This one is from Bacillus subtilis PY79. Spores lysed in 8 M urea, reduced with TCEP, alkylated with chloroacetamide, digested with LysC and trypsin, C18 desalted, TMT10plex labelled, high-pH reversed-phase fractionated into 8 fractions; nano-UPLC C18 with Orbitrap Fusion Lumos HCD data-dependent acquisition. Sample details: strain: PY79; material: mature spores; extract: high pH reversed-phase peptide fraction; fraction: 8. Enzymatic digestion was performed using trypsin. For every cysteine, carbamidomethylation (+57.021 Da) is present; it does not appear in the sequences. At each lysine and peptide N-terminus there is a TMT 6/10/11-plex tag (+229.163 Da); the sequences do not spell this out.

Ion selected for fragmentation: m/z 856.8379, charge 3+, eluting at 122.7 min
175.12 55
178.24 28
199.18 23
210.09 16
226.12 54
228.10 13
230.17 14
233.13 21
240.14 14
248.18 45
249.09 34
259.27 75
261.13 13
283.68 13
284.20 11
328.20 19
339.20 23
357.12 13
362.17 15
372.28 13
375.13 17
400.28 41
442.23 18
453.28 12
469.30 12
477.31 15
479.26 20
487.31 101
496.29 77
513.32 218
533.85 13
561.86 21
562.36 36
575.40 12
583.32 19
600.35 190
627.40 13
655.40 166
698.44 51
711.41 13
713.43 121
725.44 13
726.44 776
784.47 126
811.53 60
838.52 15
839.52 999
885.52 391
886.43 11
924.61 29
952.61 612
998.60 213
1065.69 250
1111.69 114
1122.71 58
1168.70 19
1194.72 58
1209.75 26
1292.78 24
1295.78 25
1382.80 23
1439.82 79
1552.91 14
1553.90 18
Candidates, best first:
#1 GISPAALIIGSTM[Oxidation]LITALSPQIR (0.99)
Modifications: oxidation on M13
Molecular formula: C112[13C]4H203N28[15N]O33S
Calculated monoisotopic mass: 2567.4923 Da
Mass error: -0.2 ppm
Intensity explained: 91%
Bonds covered: 17 of 22
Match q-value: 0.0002
From protein: Uncharacterized protein YhcM (yhcM, P54597)
Protein positions: 8-30
Measured neutral mass: 2567.492 Da
Order not fixed by the main ion series: G1-I2, P4-A5, T12-M13, P20-I22
Labelled peaks:
175.12 y1
226.12 internal-PQ
230.17 cleaved tag
233.13 internal-M[Oxidation]L-CO
240.14 internal-PAA
249.09 internal-TM[Oxidation]
261.13 internal-M[Oxidation]L
284.20 internal-IIG
339.20 internal-PQI
362.17 internal-TM[Oxidation]L
372.28 a2
400.28 b2
469.30 b3-H2O
487.31 b3
496.29 y4-NH3
513.32 y4
583.32 y5-NH3
600.35 y5
627.40 a5
655.40 b5
698.44 a6
713.43 y6
726.44 b6
784.47 y7
811.53 a7
839.52 b7
885.52 y8
924.61 a8
952.61 b8
998.60 y9
1065.69 b9
1111.69 y10
1122.71 b10
1194.72 y11-CH4SO
1209.75 b11
1292.78 b12-H2O
1295.78 y12-CH4SO
1439.82 b13-H2O
1552.91 b14-H2O